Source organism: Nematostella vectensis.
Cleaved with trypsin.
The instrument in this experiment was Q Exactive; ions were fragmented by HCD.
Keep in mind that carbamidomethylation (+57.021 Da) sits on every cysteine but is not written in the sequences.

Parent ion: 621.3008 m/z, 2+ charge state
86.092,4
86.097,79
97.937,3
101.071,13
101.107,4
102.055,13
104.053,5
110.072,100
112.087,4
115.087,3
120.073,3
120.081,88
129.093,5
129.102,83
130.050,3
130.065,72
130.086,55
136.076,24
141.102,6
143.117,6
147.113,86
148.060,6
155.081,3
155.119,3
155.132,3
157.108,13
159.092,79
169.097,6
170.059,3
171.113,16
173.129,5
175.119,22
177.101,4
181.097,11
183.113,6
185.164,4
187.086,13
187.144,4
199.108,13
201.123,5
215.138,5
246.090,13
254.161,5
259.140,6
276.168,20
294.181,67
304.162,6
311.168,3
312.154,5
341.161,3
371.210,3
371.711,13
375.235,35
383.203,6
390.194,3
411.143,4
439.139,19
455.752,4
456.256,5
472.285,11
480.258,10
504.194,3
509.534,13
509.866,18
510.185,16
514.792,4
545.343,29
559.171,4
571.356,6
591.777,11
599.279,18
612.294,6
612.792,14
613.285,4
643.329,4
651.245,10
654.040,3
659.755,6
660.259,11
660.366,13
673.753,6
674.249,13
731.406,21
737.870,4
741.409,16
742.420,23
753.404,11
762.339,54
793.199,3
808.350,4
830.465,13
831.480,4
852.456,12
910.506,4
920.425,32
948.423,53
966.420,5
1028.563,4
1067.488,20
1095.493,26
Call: RPESEYWFK [very high]
Elemental formula: C59H80N14O16; Precursor mass error: -0.5 ppm; Bonds covered: 6 of 8; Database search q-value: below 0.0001; From protein: Trimethyllysine dioxygenase, mitochondrial (NEMVEDRAFT_v1g122521, A7SLB9); Location: 294-302; Taxon: Nematostella vectensis
Fragment ions: 147.113 y(1), 294.181 y(2), 480.258 y(3), 643.329 y(4), 254.161 b(2), 383.203 b(3), 599.279 b(5), 762.339 b(6), 948.423 b(7), 1095.493 b(8), 129.102 y(1)-18, 130.086 y(1)-17, 276.168 y(2)-18, 1067.488 y(8)-18, 920.425 a(7), 612.294 precursor-18^2+, 612.792 precursor-17^2+, 101.107 immonium K, 102.055 immonium E, 112.087 immonium R-17, 120.081 immonium F, 136.076 immonium Y, 159.092 immonium W